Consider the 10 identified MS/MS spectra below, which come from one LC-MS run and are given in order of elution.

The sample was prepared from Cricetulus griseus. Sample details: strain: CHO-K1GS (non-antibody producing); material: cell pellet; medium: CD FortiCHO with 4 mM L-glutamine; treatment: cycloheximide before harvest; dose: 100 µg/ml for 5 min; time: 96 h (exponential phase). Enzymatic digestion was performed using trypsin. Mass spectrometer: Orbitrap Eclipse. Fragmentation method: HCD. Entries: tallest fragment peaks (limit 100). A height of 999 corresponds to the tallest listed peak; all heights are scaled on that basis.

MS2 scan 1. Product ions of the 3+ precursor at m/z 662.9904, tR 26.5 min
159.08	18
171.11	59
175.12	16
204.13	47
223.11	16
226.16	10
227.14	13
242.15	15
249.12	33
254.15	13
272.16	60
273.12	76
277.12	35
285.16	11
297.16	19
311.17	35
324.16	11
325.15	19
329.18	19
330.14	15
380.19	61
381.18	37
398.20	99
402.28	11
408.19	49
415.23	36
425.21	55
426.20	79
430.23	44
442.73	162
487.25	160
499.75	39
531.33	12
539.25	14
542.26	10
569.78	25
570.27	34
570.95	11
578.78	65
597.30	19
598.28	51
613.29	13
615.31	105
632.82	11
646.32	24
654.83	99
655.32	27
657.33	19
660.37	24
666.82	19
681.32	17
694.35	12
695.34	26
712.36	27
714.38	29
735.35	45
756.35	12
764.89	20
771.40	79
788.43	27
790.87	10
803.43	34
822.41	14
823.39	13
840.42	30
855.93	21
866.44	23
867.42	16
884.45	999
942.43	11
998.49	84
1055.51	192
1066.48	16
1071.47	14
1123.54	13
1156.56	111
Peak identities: 402.28 [y(3)]; 531.33 [y(4)]; 660.37 [y(5)]; 788.43 [y(6)]; 666.82 [y(11)++]; 735.35 [y(12)++]; 855.93 [y(14)++]; 570.95 [y(14)+++]; 277.12 [b(2)]; 655.32 [b(5)]; 942.43 [b(8)]; 1071.47 [b(9)]; 771.40 [y(6)-NH3]; 1156.56 [y(9)-H2O]; 578.78 [y(9)-H2O++]; 790.87 [y(13)-NH3++]; 249.12 [a(2)]
Rank 1: FELQHGTEEQQEEVRK, 90%
Molecular formula: C84H131N25O31
Calculated mass: 1985.9443 Da
Mass error: +2.6 ppm
Share of listed intensity explained: 14%
Cleavages seen: 9 of 15

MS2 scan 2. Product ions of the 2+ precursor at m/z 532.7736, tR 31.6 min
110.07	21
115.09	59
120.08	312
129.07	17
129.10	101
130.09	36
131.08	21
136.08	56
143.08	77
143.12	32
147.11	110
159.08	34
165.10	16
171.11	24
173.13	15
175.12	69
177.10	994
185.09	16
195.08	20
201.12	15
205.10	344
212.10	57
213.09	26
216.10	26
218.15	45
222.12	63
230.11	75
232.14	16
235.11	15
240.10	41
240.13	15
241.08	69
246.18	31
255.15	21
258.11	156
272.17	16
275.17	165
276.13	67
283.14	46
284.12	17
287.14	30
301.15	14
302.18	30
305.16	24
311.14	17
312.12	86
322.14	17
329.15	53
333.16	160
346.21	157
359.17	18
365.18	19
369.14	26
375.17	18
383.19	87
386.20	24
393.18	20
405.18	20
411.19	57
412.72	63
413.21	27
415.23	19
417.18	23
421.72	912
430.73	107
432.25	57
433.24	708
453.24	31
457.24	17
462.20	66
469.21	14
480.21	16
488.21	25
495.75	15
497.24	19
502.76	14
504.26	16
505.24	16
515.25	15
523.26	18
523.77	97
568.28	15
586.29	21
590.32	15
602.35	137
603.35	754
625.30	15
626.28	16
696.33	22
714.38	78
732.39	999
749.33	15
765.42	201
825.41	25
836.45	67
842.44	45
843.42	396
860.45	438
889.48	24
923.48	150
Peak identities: 147.11 [y(1)]; 218.15 [y(2)]; 275.17 [y(3)]; 346.21 [y(4)]; 433.24 [y(5)]; 603.35 [y(7)]; 302.18 [y(7)++]; 732.39 [y(8)]; 860.45 [y(9)]; 430.73 [y(9)++]; 504.26 [y(10)++]; 205.10 [b(2)]; 333.16 [b(3)]; 462.20 [b(4)]; 129.10 [y(1)-H2O]; 130.09 [y(1)-NH3]; 201.12 [y(2)-NH3]; 415.23 [y(5)-H2O]; 714.38 [y(8)-H2O]; 842.44 [y(9)-H2O]; 843.42 [y(9)-NH3]; 421.72 [y(9)-H2O++]; 495.75 [y(10)-NH3++]; 177.10 [a(2)]; 305.16 [a(3)]; 523.77 [prec-H2O++]; 129.07 [int(AG)]; 131.08 [int(SA-CO)]; 143.12 [int(AV-CO)]; 159.08 [int(SA)]; 171.11 [int(AV)]; 216.10 [int(SAG)]; 230.11 [int(QE-CO)]; 240.10 [int(QE-H2O)]; 258.11 [int(QE)]; 276.13 [int(FQ)]; 287.14 [int(SAGA)]; 311.14 [int(QEA-H2O)]; 329.15 [int(QEA)]; 405.18 [int(FQE)]; 120.08 [Imm-F]
Rank 1: GFQEAVSAGAK, 99%
Molecular formula: C46H73N13O16
Calculated mass: 1063.5298 Da
Mass error: +2.7 ppm
Share of listed intensity explained: 78%
Cleavages seen: 9 of 10

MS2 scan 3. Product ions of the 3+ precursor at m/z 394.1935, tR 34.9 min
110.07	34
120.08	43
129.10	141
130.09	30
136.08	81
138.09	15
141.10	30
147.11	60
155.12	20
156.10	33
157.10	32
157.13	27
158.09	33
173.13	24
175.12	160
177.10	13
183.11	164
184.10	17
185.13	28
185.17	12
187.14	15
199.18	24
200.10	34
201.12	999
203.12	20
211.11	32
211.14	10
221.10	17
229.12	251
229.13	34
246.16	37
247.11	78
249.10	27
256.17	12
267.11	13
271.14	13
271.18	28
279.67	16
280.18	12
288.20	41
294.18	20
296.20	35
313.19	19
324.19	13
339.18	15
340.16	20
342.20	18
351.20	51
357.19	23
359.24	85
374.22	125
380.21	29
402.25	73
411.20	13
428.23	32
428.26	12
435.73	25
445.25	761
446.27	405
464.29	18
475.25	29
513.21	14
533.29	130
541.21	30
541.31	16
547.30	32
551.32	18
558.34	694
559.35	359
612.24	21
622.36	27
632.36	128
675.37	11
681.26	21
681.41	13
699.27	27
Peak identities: 147.11 [y(1)]; 294.18 [y(2)]; 351.20 [y(3)]; 464.29 [y(4)]; 551.32 [y(5)]; 622.36 [y(6)]; 380.21 [y(7)++]; 129.10 [y(1)-H2O]; 130.09 [y(1)-NH3]; 435.73 [y(8)-H2O++]; 541.21 [b(4)-H2O]; 612.24 [b(5)-H2O]; 699.27 [b(6)-H2O]; 110.07 [Imm-H]; 120.08 [Imm-F]; 136.08 [Imm-Y]
Rank 1: EYEHASLGFK, 90%
Molecular formula: C54H77N13O17
Calculated mass: 1179.5560 Da
Mass error: +2.2 ppm
Share of listed intensity explained: 11%
Cleavages seen: 7 of 9

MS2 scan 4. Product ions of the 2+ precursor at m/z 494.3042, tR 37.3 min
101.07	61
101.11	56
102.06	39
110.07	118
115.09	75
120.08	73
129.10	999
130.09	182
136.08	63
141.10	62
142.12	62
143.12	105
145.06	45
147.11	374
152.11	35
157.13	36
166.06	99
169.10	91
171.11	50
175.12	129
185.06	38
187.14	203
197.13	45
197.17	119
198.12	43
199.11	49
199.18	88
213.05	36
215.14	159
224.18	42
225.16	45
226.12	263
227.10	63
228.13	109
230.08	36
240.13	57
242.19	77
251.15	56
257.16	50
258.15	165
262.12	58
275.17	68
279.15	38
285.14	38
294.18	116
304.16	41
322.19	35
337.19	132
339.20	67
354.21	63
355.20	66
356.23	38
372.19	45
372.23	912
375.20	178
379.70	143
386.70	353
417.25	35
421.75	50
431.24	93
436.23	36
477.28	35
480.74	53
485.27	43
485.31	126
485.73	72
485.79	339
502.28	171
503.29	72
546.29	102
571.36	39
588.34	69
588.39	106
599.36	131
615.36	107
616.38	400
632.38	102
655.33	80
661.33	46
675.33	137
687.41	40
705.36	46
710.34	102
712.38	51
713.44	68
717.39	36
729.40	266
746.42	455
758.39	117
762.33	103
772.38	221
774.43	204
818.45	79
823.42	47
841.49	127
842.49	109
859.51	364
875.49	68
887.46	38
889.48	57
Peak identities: 147.11 [y(1)]; 275.17 [y(2)]; 372.23 [y(3)]; 485.31 [y(4)]; 632.38 [y(5)]; 746.42 [y(6)]; 859.51 [y(7)]; 242.19 [b(2)]; 356.23 [b(3)]; 503.29 [b(4)]; 616.38 [b(5)]; 713.44 [b(6)]; 841.49 [b(7)]; 129.10 [y(1)-H2O]; 130.09 [y(1)-NH3]; 257.16 [y(2)-H2O]; 258.15 [y(2)-NH3]; 354.21 [y(3)-H2O]; 355.20 [y(3)-NH3]; 842.49 [y(7)-NH3]; 224.18 [b(2)-H2O]; 225.16 [b(2)-NH3]; 339.20 [b(3)-NH3]; 599.36 [b(5)-NH3]; 101.11 [a(1)]; 588.39 [a(5)]; 485.79 [prec-NH3++]; 198.12 [int(PQ-CO)]; 226.12 [int(PQ)]; 228.13 [int(LN)]; 262.12 [int(NF)]; 375.20 [int(LNF)]; 101.07 [Imm-Q]; 120.08 [Imm-F]
Rank 1: KLNFLPQK, 99%
Molecular formula: C47H78N12O11
Calculated mass: 986.5913 Da
Mass error: +2.6 ppm
Share of listed intensity explained: 54%
Cleavages seen: 7 of 7
Probable co-eluting peptide: SGLNIAHFK (2+), giving 145.06 [b(2)]; 294.18 [y(2)]; 372.19 [b(4)]; 431.24 [y(3)]; 502.28 [y(4)]; 615.36 [y(5)]; 729.40 [y(6)]

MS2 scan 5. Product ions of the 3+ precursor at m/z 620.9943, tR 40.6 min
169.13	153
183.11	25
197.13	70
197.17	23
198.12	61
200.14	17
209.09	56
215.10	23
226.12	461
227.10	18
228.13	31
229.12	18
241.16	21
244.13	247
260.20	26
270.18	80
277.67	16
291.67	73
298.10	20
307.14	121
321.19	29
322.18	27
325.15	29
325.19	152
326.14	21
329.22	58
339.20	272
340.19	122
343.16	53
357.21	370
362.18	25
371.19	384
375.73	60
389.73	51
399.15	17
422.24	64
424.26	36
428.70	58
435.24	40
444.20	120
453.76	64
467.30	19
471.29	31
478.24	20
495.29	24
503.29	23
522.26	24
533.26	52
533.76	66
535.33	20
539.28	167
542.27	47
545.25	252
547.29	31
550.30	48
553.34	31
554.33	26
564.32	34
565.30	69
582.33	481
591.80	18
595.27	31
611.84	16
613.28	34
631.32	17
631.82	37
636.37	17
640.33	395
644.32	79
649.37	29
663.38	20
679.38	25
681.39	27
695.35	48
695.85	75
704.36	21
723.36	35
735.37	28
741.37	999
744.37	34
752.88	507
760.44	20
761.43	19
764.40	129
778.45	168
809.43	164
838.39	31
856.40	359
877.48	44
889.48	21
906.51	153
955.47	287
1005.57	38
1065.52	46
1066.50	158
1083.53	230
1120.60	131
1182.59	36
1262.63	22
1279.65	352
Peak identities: 307.14 [y(2)]; 444.20 [y(3)]; 545.25 [y(4)]; 644.32 [y(5)]; 741.37 [y(6)]; 371.19 [y(6)++]; 856.40 [y(7)]; 428.70 [y(7)++]; 955.47 [y(8)]; 478.24 [y(8)++]; 1083.53 [y(9)]; 542.27 [y(9)++]; 1182.59 [y(10)]; 591.80 [y(10)++]; 1279.65 [y(11)]; 640.33 [y(11)++]; 704.36 [y(12)++]; 752.88 [y(13)++]; 809.43 [y(14)++]; 244.13 [b(2)]; 357.21 [b(3)]; 582.33 [b(5)]; 291.67 [b(5)++]; 679.38 [b(6)]; 340.19 [b(6)++]; 778.45 [b(7)]; 389.73 [b(7)++]; 906.51 [b(8)]; 453.76 [b(8)++]; 1005.57 [b(9)]; 503.29 [b(9)++]; 1120.60 [b(10)]; 723.36 [y(6)-H2O]; 362.18 [y(6)-H2O++]; 838.39 [y(7)-H2O]; 1065.52 [y(9)-H2O]; 1066.50 [y(9)-NH3]; 533.26 [y(9)-H2O++]; 533.76 [y(9)-NH3++]; 1262.63 [y(11)-NH3]; 631.32 [y(11)-H2O++]; 631.82 [y(11)-NH3++]; 695.35 [y(12)-H2O++]; 695.85 [y(12)-NH3++]; 744.37 [y(13)-NH3++]; 226.12 [b(2)-H2O]; 227.10 [b(2)-NH3]; 339.20 [b(3)-H2O]; 564.32 [b(5)-H2O]; 565.30 [b(5)-NH3]; 760.44 [b(7)-H2O]; 761.43 [b(7)-NH3]; 889.48 [b(8)-NH3]; 329.22 [a(3)]; 554.33 [a(5)]; 169.13 [int(PV-CO)]; 197.13 [int(PV)]; 200.14 [int(VQ-CO)]; 215.10 [int(VD)]; 228.13 [int(VQ)]; 298.10 [int(HC(cam))]; 325.19 [int(QPV)]; 343.16 [int(QVD)]; 399.15 [int(THC(cam))]; 422.24 [int(PQPV)]; 424.26 [int(PVQV)]; 435.24 [int(PVTH)]; 467.30 [int(KLPQ)]; 539.28 [int(PVQVD)]; 550.30 [int(PQPVQ)]; 595.27 [int(PVTHC(cam))]; 649.37 [int(PQPVQV)]
Rank 1: DKLPQPVQVDPVTHC(cam)K, 99%
Molecular formula: C81H133N23O25S
Calculated mass: 1859.9564 Da
Mass error: +2.5 ppm
Share of listed intensity explained: 90%
Cleavages seen: 13 of 15

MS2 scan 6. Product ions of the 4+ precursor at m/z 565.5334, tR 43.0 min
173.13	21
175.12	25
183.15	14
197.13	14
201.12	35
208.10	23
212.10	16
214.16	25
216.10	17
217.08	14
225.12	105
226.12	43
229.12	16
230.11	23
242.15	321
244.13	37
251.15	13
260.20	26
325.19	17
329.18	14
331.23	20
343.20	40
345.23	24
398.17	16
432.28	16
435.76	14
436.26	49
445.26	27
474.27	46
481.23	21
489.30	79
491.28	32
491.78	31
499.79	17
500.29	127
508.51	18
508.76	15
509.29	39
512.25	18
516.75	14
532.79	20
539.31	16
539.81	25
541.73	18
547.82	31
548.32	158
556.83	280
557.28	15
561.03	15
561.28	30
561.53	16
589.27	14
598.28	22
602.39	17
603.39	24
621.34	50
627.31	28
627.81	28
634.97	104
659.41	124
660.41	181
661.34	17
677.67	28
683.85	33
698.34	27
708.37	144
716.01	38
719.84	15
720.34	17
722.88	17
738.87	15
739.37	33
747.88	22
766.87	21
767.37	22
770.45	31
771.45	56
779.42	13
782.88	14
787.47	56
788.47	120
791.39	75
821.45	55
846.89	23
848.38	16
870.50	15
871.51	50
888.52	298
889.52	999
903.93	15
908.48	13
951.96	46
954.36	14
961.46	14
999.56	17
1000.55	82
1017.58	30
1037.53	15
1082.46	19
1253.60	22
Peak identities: 175.12 [y(1)]; 345.23 [y(3)]; 474.27 [y(4)]; 621.34 [y(5)]; 708.37 [y(6)]; 821.45 [y(7)]; 532.79 [y(9)++]; 698.34 [y(12)++]; 766.87 [y(13)++]; 846.89 [y(14)++]; 951.96 [y(16)++]; 634.97 [y(16)+++]; 677.67 [y(17)+++]; 508.51 [y(17)++++]; 716.01 [y(18)+++]; 229.12 [b(2)]; 598.28 [b(10)++]; 719.84 [b(12)++]; 436.26 [b(4)-H2O]; 589.27 [b(10)-H2O++]; 767.37 [b(13)-H2O++]; 201.12 [a(2)]; 561.03 [prec-H2O++++]; 561.28 [prec-NH3++++]; 508.76 [y(17)++++ isotope]; 561.53 [prec-NH3++++ isotope]; 720.34 [b(12)++ isotope]
Rank 1: IDKPLC(cam)HSEDDKLSFEAVR, 99%
Molecular formula: C97H155N27O33S
Calculated mass: 2258.1001 Da
Mass error: +1.9 ppm
Share of listed intensity explained: 18%
Cleavages seen: 13 of 18
Probable co-eluting peptide: LQTQGLGTALK (2+), giving 242.15 [b(2)]; 260.20 [y(2)]; 331.23 [y(3)]; 343.20 [b(3)]; 432.28 [y(4)]; 489.30 [y(5)]; 602.39 [y(6)]; 659.41 [y(7)]; 787.47 [y(8)]; 888.52 [y(9)]

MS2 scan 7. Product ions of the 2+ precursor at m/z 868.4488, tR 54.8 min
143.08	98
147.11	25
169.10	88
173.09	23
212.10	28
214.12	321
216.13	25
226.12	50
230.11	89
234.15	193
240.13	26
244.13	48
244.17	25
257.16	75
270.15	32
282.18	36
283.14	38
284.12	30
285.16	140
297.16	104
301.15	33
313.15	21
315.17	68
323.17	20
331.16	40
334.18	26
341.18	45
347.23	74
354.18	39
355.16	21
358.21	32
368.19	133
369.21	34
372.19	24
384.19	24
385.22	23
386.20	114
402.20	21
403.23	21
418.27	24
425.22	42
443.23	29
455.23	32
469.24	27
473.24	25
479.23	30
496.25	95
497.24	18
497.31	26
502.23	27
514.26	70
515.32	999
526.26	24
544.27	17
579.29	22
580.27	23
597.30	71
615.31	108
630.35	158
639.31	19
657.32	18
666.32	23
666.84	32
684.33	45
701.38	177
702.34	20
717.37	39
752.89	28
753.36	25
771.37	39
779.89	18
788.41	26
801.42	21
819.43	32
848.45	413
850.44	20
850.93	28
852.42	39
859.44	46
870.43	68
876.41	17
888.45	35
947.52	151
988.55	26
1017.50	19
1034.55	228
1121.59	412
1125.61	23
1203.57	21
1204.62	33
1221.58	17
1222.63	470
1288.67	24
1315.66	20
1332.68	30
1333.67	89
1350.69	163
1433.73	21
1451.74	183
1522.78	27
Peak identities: 147.11 [y(1)]; 234.15 [y(2)]; 347.23 [y(3)]; 418.27 [y(4)]; 515.32 [y(5)]; 630.35 [y(6)]; 701.38 [y(7)]; 848.45 [y(8)]; 947.52 [y(9)]; 1034.55 [y(10)]; 1121.59 [y(11)]; 1222.63 [y(12)]; 1350.69 [y(13)]; 1451.74 [y(14)]; 1522.78 [y(15)]; 143.08 [b(2)]; 214.12 [b(3)]; 285.16 [b(4)]; 386.20 [b(5)]; 514.26 [b(6)]; 615.31 [b(7)]; 702.34 [b(8)]; 888.45 [b(10)]; 1221.58 [b(13)]; 216.13 [y(2)-H2O]; 497.31 [y(5)-H2O]; 1204.62 [y(12)-H2O]; 1332.68 [y(13)-H2O]; 1333.67 [y(13)-NH3]; 666.84 [y(13)-H2O++]; 1433.73 [y(14)-H2O]; 717.37 [y(14)-H2O++]; 752.89 [y(15)-H2O++]; 788.41 [y(16)-H2O++]; 368.19 [b(5)-H2O]; 496.25 [b(6)-H2O]; 497.24 [b(6)-NH3]; 597.30 [b(7)-H2O]; 684.33 [b(8)-H2O]; 771.37 [b(9)-H2O]; 870.43 [b(10)-H2O]; 1017.50 [b(11)-H2O]; 1203.57 [b(13)-H2O]; 257.16 [a(4)]; 358.21 [a(5)]; 859.44 [prec-H2O++]; 169.10 [int(PA)]; 173.09 [int(AT)]; 212.10 [int(TQ-H2O)]; 226.12 [int(AAT-H2O)]; 230.11 [int(TQ)]; 244.13 [int(AAT)]; 282.18 [int(PAI)]; 283.14 [int(ATQ-H2O)]; 284.12 [int(ADP)]; 301.15 [int(ATQ)]; 313.15 [int(TQT-H2O)]; 315.17 [int(AAAT)]; 331.16 [int(TQT)]; 334.18 [int(SVF)]; 355.16 [int(ADPA)]; 369.21 [int(PAIS)]; 372.19 [int(AATQ)]; 402.20 [int(ATQT)]
Rank 1: AAAATQTSSVFADPAISK, 99%
Molecular formula: C75H122N20O27
Calculated mass: 1734.8788 Da
Mass error: +2.4 ppm
Share of listed intensity explained: 86%
Cleavages seen: 16 of 17

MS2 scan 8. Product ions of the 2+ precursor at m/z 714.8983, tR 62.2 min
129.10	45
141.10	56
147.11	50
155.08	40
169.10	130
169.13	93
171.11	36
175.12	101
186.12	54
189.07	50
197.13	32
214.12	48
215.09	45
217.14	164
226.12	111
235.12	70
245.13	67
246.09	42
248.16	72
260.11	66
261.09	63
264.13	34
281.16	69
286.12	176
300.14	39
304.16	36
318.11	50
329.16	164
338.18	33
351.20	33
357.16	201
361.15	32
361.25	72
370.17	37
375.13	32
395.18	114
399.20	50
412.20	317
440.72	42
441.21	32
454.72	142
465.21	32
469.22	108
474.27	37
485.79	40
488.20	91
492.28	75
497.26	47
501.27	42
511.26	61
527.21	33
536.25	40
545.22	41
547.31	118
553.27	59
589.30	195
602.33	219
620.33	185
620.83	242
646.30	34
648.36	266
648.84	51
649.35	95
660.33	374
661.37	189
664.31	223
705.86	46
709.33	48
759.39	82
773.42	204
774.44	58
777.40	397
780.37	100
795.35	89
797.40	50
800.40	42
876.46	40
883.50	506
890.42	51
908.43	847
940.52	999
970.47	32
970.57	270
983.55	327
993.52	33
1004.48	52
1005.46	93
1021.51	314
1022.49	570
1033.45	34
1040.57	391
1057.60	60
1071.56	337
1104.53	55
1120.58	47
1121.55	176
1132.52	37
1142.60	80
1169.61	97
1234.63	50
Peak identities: 147.11 [y(1)]; 661.37 [y(6)]; 774.44 [y(7)]; 970.57 [y(9)]; 485.79 [y(9)++]; 1057.60 [y(10)]; 171.11 [b(2)]; 129.10 [y(1)-H2O]; 1040.57 [y(10)-NH3]; 620.83 [y(12)-H2O++]; 649.35 [y(13)-H2O++]; 441.21 [b(5)-H2O]
Rank 1: LGSNSPVLPQAFAK, 90%
Molecular formula: C65H105N17O19
Calculated mass: 1427.7773 Da
Mass error: +3.3 ppm
Share of listed intensity explained: 12%
Cleavages seen: 6 of 13
Probable co-eluting peptide: MGPAMGPALGAGIER (2+), giving 175.12 [y(1)]; 189.07 [b(2)]; 286.12 [b(3)]; 304.16 [y(2)]; 357.16 [b(4)]; 474.27 [y(4)]; 488.20 [b(5)]; 545.22 [b(6)]; 602.33 [y(6)]; 883.50 [y(9)]; 940.52 [y(10)]; 1071.56 [y(11)]; 1142.60 [y(12)]

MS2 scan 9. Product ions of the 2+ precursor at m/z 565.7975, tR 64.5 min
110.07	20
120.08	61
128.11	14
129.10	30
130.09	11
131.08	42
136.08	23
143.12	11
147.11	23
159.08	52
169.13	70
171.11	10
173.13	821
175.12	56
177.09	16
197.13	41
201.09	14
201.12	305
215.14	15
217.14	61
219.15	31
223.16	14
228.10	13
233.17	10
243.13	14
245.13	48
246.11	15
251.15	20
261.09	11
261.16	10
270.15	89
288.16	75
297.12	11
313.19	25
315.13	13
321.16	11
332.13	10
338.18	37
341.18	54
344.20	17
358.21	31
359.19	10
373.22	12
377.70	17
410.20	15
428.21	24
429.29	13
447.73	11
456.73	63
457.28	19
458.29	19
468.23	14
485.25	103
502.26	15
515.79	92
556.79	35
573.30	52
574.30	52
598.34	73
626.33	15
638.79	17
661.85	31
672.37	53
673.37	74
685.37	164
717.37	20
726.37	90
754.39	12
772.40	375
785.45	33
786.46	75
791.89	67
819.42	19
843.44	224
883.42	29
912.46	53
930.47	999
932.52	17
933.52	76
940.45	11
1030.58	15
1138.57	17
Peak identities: 175.12 [y(1)]; 338.18 [y(2)]; 485.25 [y(3)]; 598.34 [y(4)]; 685.37 [y(5)]; 772.40 [y(6)]; 843.44 [y(7)]; 930.47 [y(8)]; 201.12 [b(2)]; 288.16 [b(3)]; 359.19 [b(4)]; 321.16 [y(2)-NH3]; 468.23 [y(3)-NH3]; 754.39 [y(6)-H2O]; 377.70 [y(6)-H2O++]; 912.46 [y(8)-H2O]; 456.73 [y(8)-H2O++]; 270.15 [b(3)-H2O]; 341.18 [b(4)-H2O]; 428.21 [b(5)-H2O]; 173.13 [a(2)]; 556.79 [prec-H2O++]; 131.08 [int(SA-CO)]; 159.08 [int(SA)]; 228.10 [int(SAS-H2O)]; 233.17 [int(LF-CO)]; 246.11 [int(SAS)]; 261.16 [int(LF)]; 120.08 [Imm-F]; 136.08 [Imm-Y]
Rank 1: SLSASSLFYR, 99%
Molecular formula: C51H79N13O16
Calculated mass: 1129.5768 Da
Mass error: +3.2 ppm
Share of listed intensity explained: 71%
Cleavages seen: 8 of 9
Probable co-eluting peptide: VPFLVAETPR (2+), giving 197.13 [b(2)]; 344.20 [b(3)]; 373.22 [y(3)]; 457.28 [b(4)]; 502.26 [y(4)]; 573.30 [y(5)]; 672.37 [y(6)]; 785.45 [y(7)]; 932.52 [y(8)]

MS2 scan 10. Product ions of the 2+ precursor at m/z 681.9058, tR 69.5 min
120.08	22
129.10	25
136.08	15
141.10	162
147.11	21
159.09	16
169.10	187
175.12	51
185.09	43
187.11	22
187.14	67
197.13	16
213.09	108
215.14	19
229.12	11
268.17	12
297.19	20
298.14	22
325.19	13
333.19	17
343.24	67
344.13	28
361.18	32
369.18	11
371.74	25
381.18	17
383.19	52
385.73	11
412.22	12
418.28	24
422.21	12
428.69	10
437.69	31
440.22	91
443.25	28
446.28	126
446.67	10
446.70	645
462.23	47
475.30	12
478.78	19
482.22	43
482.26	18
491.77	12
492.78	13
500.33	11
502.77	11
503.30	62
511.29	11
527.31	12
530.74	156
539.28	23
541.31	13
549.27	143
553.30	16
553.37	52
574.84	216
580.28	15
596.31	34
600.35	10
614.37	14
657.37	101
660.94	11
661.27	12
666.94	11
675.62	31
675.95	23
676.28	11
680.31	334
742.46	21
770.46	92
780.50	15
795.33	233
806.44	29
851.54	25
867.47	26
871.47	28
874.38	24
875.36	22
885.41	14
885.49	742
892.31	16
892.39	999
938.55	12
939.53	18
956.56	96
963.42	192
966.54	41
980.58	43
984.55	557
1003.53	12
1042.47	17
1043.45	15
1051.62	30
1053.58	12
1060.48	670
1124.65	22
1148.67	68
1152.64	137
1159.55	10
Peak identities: 147.11 [y(1)]; 343.24 [y(3)]; 553.37 [y(5)]; 780.50 [y(7)]; 851.54 [y(8)]; 980.58 [y(9)]; 1051.62 [y(10)]; 1148.67 [y(11)]; 574.84 [y(11)++]; 215.14 [b(2)]; 129.10 [y(1)-H2O]; 197.13 [b(2)-H2O]; 187.14 [a(2)]
Rank 1: TIPAEANIPIPVK, 90%
Molecular formula: C63H107N15O18
Calculated mass: 1361.7919 Da
Mass error: +3.8 ppm
Share of listed intensity explained: 8%
Cleavages seen: 8 of 12
Probable co-eluting peptide: KGFIGPGIDVPAPDMSTGER (3+), giving 175.12 [y(1)]; 333.19 [b(3)]; 361.18 [y(3)]; 446.28 [b(4)]; 462.23 [y(4)]; 503.30 [b(5)]; 549.27 [y(5)]; 600.35 [b(6)]; 657.37 [b(7)]; 680.31 [y(6)]; 770.46 [b(8)]; 795.33 [y(7)]; 885.49 [b(9)]; 892.39 [y(8)]; 963.42 [y(9)]; 984.55 [b(10)]; 1060.48 [y(10)]; 1152.64 [b(12)]; 1159.55 [y(11)]